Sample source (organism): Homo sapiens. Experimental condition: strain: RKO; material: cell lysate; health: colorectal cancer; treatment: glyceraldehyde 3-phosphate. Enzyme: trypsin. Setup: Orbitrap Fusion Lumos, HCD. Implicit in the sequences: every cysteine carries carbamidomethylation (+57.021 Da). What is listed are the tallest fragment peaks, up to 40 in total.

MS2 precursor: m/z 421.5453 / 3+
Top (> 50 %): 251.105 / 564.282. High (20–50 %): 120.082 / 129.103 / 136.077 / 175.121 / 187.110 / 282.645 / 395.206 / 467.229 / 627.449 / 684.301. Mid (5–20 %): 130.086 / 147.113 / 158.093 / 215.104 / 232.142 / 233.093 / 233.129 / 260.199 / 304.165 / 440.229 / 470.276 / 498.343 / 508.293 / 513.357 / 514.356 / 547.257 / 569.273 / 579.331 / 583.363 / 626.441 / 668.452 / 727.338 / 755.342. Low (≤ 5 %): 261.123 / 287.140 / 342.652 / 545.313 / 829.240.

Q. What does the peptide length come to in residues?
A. Residues: 11.

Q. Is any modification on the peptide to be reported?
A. No, there is none to report.

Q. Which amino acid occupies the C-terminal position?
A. Arginine, written R.

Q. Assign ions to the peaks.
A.
136.077  immonium Y
158.093  y1-NH3
175.121  y1
232.142  y2
342.652  b6^2
395.206  y3
440.229  b4
508.293  y4
569.273  b5
579.331  y5
684.301  b6
727.338  a7
755.342  b7

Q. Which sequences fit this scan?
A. {"PRDAEDAIYGR": 0.99}

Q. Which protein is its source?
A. Serine/arginine-rich splicing factor 9 (SRSF9, Q13242), residues 62 to 72.

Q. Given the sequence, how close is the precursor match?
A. Theoretical m/z 421.5423; mass error +7.1 ppm.

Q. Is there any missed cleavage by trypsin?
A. 1 found, after R2.